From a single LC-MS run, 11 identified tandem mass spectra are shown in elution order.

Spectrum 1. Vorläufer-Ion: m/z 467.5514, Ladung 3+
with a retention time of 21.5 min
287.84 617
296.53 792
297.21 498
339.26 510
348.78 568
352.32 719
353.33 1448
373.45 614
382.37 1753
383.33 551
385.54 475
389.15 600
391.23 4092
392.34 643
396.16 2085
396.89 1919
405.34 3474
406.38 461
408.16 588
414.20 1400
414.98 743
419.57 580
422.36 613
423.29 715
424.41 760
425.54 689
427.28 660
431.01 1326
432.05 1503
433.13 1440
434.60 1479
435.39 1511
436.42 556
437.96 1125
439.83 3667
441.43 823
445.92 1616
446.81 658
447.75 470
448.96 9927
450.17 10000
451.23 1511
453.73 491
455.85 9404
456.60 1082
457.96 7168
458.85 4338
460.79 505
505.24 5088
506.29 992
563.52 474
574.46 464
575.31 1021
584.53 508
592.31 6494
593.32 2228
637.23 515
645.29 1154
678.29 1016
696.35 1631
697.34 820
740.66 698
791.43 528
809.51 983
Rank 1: ETHDVNISNSER
Confidence: 0.90
Precursor error: -0.3 ppm
Cleavages seen: 4 of 11
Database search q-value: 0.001
Peak assignments: [(448.96, "b8^2+"), (592.31, "y5"), (505.24, "y4"), (391.23, "y3"), (439.83, "b8-H2O^2+"), (405.34, "b7^2+"), (593.32, "y5 isotope"), (696.35, "b6"), (353.33, "y6^2+"), (575.31, "y5-NH3"), (678.29, "b6-H2O"), (506.29, "y4 isotope"), (809.51, "b7"), (697.34, "b6 isotope"), (392.34, "y3 isotope"), (348.78, "b6^2+")]

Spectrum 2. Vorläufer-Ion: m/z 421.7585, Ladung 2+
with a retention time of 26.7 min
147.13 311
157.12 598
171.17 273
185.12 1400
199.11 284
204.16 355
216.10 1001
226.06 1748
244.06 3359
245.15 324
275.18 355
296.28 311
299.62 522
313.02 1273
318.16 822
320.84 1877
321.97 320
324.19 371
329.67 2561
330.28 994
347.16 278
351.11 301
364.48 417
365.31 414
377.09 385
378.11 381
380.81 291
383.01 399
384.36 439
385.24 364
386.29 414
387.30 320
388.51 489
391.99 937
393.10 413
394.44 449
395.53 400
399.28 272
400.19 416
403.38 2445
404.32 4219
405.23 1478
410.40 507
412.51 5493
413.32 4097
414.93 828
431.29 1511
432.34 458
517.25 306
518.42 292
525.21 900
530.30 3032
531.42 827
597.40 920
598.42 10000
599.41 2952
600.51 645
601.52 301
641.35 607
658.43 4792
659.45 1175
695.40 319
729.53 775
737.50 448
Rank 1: LAQVLNGK
Confidence: 0.99
Precursor error: +0.3 ppm
Cleavages seen: 6 of 7
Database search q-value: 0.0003
Peak assignments: [(412.51, "precursor-H2O^2+"), (658.43, "y6"), (530.30, "y5"), (329.67, "y6^2+"), (431.29, "y4"), (185.12, "b2"), (659.45, "y6 isotope"), (216.10, "y4^2+"), (525.21, "b5"), (531.42, "y5 isotope"), (318.16, "y3"), (641.35, "y6-NH3"), (157.12, "a2"), (432.34, "y4 isotope"), (204.16, "y2"), (147.13, "y1")]

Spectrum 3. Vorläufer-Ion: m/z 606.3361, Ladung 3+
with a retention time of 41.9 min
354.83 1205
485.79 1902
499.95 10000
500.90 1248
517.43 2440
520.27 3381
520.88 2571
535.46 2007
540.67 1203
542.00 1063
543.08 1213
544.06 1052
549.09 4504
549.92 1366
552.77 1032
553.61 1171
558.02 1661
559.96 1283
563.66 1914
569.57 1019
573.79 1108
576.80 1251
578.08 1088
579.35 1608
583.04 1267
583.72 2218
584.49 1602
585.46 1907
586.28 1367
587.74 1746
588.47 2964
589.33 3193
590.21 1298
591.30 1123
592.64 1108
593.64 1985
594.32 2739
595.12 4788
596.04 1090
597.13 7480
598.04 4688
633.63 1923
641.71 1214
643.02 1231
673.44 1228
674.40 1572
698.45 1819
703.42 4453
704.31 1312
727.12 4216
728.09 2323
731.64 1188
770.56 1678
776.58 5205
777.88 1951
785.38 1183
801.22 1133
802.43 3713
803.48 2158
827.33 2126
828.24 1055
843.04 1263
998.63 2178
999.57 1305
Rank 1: QHVGGPDKPVVSVGDVVK
Confidence: 0.90
Precursor error: +1.2 ppm
Cleavages seen: 7 of 17
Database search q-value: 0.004
From protein: Electron transfer protein (prdC, A0AAX3H034)
Peak assignments: [(499.95, "y10^2+"), (776.58, "y16^2+"), (703.42, "y7"), (727.12, "y15^2+"), (802.43, "y8"), (517.43, "y5"), (998.63, "y10"), (803.48, "y8 isotope"), (698.45, "y14^2+"), (704.31, "y7 isotope"), (999.57, "y10 isotope")]

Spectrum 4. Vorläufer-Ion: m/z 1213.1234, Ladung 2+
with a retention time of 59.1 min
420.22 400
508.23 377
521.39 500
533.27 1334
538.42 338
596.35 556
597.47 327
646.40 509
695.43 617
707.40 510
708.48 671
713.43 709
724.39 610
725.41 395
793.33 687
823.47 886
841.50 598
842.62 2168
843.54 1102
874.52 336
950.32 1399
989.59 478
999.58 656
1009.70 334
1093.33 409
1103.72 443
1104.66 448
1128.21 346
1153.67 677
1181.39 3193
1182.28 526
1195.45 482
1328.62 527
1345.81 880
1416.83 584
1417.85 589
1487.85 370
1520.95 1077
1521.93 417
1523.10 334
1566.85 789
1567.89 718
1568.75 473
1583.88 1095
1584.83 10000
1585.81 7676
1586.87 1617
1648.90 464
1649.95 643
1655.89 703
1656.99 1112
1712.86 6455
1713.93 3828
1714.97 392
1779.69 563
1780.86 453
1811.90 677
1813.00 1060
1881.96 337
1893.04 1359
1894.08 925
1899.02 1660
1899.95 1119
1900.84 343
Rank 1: GLADAVSVGAPAAQNNM[Oxidation]PVILADSK
Confidence: 0.99
Precursor error: +0.2 ppm
Cleavages seen: 16 of 24
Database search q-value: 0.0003
Peak assignments: [(1584.83, "y15"), (1585.81, "y15 isotope"), (1712.86, "y17"), (1713.93, "y17 isotope"), (842.62, "y8"), (1899.02, "y19"), (950.32, "y19^2+"), (1893.04, "b20"), (533.27, "y5"), (1899.95, "y19 isotope"), (843.54, "y8 isotope"), (1583.88, "b17"), (1894.08, "b20 isotope"), (823.47, "b10-H2O"), (1345.81, "y12"), (713.43, "b8"), (1655.89, "y16"), (1811.90, "y18"), (999.58, "y20^2+"), (695.43, "b8-H2O"), (841.50, "b10"), (1417.85, "y13 isotope"), (1416.83, "y13"), (596.35, "b7-H2O"), (1328.62, "y12-NH3"), (646.40, "y6"), (989.59, "y9"), (1103.72, "y10"), (420.22, "y4"), (1487.85, "y14"), (1128.21, "y23^2+"), (1881.96, "y19-NH3"), (1009.70, "b12")]

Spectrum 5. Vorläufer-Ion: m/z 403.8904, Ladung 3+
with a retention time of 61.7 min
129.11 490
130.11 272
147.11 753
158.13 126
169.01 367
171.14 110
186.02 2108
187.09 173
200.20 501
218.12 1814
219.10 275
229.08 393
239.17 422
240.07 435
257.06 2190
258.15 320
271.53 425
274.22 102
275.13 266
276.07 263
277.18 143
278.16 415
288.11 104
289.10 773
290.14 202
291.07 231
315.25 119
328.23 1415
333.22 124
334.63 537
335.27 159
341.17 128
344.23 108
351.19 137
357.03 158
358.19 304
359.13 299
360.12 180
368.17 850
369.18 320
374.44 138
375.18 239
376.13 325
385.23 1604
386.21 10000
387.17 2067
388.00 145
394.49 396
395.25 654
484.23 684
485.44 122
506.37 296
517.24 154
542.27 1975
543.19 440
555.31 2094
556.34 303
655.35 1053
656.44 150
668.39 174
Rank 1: VVGDLAIFM[Oxidation]TK
Confidence: 0.99
Precursor error: +1.5 ppm
Cleavages seen: 6 of 10
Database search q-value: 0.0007
Peak assignments: [(555.31, "b6"), (542.27, "y4"), (328.23, "y5^2+"), (655.35, "y5"), (147.11, "y1"), (484.23, "b5"), (395.25, "y3"), (129.11, "y1-H2O"), (543.19, "y4 isotope"), (278.16, "b6^2+"), (556.34, "b6 isotope"), (506.37, "y9^2+"), (656.44, "y5 isotope")]

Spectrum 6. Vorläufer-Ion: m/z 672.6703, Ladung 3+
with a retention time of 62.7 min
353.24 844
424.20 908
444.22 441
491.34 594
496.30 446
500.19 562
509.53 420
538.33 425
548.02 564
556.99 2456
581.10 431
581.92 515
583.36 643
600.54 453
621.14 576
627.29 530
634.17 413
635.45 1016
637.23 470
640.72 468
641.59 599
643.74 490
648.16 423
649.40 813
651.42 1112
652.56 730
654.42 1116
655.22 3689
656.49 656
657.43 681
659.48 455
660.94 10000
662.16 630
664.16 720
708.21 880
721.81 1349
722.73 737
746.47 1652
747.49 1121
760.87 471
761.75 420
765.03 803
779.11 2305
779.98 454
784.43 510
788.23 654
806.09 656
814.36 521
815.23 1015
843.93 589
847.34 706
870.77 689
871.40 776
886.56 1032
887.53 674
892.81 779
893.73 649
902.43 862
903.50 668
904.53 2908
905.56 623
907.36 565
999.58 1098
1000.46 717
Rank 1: EQLANIDTNLGTYSTTFK
Confidence: 0.90
Precursor error: +2.1 ppm
Cleavages seen: 6 of 17
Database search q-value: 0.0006
Peak assignments: [(904.53, "y8"), (556.99, "b10^2+"), (779.11, "y14-H2O^2+"), (746.47, "y6"), (651.42, "b6-H2O"), (999.58, "b9"), (886.56, "y8-H2O"), (424.20, "b4-H2O or y7^2+"), (353.24, "b3-H2O"), (1000.46, "b9 isotope"), (583.36, "y5"), (905.56, "y8 isotope"), (784.43, "b7"), (496.30, "y4"), (538.33, "b5-H2O"), (509.53, "y9^2+")]

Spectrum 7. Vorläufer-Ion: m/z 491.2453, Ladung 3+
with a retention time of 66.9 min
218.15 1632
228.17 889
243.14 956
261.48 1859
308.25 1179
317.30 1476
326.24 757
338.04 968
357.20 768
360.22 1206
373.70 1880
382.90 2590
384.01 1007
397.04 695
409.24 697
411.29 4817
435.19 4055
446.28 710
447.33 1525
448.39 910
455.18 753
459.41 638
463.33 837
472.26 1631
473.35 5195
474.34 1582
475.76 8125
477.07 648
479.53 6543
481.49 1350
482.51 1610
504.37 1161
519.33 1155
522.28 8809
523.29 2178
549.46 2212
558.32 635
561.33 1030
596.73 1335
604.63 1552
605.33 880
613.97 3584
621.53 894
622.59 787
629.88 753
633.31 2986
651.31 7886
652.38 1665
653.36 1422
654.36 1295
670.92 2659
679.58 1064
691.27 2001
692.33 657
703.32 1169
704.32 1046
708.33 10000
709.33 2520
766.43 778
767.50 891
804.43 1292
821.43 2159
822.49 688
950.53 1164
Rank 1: INEFGFIESPYR
Confidence: 0.99
Precursor error: -0.2 ppm
Cleavages seen: 8 of 11
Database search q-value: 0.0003
From protein: DNA-directed RNA polymerase subunit beta (rpoB, Q18CF1)
Peak assignments: [(708.33, "b6"), (522.28, "y4"), (475.76, "b8^2+"), (651.31, "y5"), (411.29, "b7^2+"), (435.19, "y3"), (613.97, "y10-H2O^2+"), (633.31, "y5-H2O"), (382.90, "y6^2+"), (709.33, "b6 isotope"), (523.29, "y4 isotope"), (821.43, "b7"), (652.38, "y5 isotope"), (218.15, "y3^2+"), (950.53, "b8"), (519.33, "b9^2+"), (561.33, "b5"), (338.04, "y2"), (228.17, "b2"), (357.20, "b3"), (326.24, "y5^2+"), (822.49, "b7 isotope"), (558.32, "y9^2+")]

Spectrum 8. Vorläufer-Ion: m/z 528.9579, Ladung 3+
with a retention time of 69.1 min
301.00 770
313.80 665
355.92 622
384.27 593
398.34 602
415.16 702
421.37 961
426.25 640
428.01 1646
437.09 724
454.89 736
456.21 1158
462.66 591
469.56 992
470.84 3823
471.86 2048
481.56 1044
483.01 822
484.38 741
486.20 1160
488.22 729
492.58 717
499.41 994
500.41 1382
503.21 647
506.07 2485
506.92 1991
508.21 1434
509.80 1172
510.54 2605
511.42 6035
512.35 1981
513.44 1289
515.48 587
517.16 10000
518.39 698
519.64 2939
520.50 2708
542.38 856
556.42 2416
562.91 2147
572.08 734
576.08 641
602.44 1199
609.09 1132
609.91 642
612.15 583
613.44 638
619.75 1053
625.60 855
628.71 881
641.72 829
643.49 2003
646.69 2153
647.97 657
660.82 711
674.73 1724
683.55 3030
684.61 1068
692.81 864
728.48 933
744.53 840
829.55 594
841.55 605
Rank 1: SNQLVDALTSGPLAAK
Confidence: 0.99
Precursor error: -0.0 ppm
Cleavages seen: 8 of 15
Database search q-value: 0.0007
Peak assignments: [(683.55, "y14-H2O^2+"), (556.42, "y6"), (643.49, "y7"), (499.41, "y5"), (421.37, "b8^2+"), (728.48, "b7"), (628.71, "y13^2+"), (542.38, "b5"), (744.53, "y8"), (572.08, "y12^2+"), (426.25, "b4-NH3"), (841.55, "b8"), (384.27, "y4-H2O"), (515.48, "b10^2+")]

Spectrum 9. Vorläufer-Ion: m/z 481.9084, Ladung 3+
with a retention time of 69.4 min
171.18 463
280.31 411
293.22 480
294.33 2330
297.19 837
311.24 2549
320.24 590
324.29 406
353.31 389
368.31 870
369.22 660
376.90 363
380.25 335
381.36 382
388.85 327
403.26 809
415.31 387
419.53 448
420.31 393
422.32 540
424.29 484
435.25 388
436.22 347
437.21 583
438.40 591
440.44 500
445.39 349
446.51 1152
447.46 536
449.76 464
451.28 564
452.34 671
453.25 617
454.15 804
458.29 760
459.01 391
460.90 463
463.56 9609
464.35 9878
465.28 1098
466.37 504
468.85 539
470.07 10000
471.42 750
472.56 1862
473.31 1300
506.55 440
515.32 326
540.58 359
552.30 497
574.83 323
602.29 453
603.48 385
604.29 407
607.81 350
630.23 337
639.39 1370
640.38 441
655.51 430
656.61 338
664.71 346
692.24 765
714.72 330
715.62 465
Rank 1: EGDLNYLSTYLR
Confidence: 0.90
Precursor error: -0.5 ppm
Cleavages seen: 5 of 11
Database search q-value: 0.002
Peak assignments: [(639.39, "y5"), (446.51, "b8^2+"), (403.26, "b7^2+"), (692.24, "b6"), (451.28, "y3"), (552.30, "y4"), (640.38, "y5 isotope"), (415.31, "b4")]

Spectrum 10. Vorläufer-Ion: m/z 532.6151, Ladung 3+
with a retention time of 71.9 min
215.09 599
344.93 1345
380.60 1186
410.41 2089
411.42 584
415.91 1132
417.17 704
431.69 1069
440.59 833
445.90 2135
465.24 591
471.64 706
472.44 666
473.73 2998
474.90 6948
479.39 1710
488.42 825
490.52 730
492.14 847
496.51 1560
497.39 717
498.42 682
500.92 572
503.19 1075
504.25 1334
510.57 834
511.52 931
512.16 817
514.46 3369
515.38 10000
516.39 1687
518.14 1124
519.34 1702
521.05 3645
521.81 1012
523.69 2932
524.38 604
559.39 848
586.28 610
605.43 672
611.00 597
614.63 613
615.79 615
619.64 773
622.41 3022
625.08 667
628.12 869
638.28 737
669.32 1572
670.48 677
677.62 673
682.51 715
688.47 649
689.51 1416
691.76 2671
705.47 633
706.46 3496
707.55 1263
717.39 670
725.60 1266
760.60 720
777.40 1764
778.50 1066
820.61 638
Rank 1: LTENFTALM[Oxidation]DAIIK
Confidence: 0.90
Precursor error: -2.6 ppm
Cleavages seen: 6 of 13
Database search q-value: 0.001
From protein: Large ribosomal subunit protein uL1 (rplA, Q18CE9)
Peak assignments: [(706.46, "y6"), (691.76, "y12^2+"), (445.90, "y8^2+ or b8^2+"), (410.41, "y7^2+"), (777.40, "b7"), (519.34, "b9^2+"), (496.51, "y9^2+"), (689.51, "y6-NH3 or b6-NH3"), (725.60, "b13^2+"), (707.55, "y6 isotope"), (778.50, "b7 isotope"), (559.39, "y5"), (605.43, "b5"), (215.09, "b2")]

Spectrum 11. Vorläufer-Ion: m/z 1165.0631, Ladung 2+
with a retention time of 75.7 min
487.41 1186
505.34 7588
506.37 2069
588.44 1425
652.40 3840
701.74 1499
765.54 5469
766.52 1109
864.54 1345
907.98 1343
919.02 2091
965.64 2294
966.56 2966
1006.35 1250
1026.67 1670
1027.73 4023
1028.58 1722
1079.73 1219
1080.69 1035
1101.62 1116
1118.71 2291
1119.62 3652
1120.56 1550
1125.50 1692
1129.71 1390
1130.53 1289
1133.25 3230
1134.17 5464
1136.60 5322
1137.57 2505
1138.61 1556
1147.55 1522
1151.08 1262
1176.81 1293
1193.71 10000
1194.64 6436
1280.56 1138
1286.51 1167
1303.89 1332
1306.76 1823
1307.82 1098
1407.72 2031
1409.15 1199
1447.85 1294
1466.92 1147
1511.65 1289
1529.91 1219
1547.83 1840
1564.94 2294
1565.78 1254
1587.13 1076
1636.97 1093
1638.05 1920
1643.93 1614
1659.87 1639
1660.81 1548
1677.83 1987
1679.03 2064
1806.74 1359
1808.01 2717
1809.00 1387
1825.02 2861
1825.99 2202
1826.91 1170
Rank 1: GLVEM[Oxidation]FDNTIGGNTVLM[Oxidation]PFGGK
Confidence: 0.99
Precursor error: -0.6 ppm
Cleavages seen: 10 of 21
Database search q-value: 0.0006
Peak assignments: [(1193.71, "y12"), (505.34, "y5"), (1194.64, "y12 isotope"), (765.54, "y7"), (1136.60, "y11 or b10"), (652.40, "y6"), (1119.62, "b10-NH3"), (1825.02, "b17"), (1808.01, "b17-NH3"), (965.64, "y9"), (1564.94, "b15"), (1118.71, "b10-H2O or y11-H2O"), (1825.99, "b17 isotope"), (506.37, "y5 isotope"), (1407.72, "y14"), (1677.83, "b16"), (1547.83, "b15-NH3"), (1306.76, "y13"), (1659.87, "b16-H2O"), (1120.56, "b10-NH3 isotope"), (1660.81, "b16-H2O isotope"), (1809.00, "b17-NH3 isotope"), (864.54, "y8"), (1447.85, "b14-H2O"), (1565.78, "b15 isotope"), (1006.35, "b9-NH3"), (1079.73, "y10"), (487.41, "y5-H2O"), (766.52, "y7 isotope"), (1307.82, "y13 isotope"), (1636.97, "y16"), (1080.69, "y10 isotope")]

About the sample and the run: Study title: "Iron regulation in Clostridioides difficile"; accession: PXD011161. The sample material stems from Clostridioides difficile 050-P50-2011. The digest was prepared with trypsin. The instrument in this experiment was LTQ Orbitrap Elite; ions were fragmented by CID. Low-resolution MS/MS; allow 0.5 m/z on fragment masses.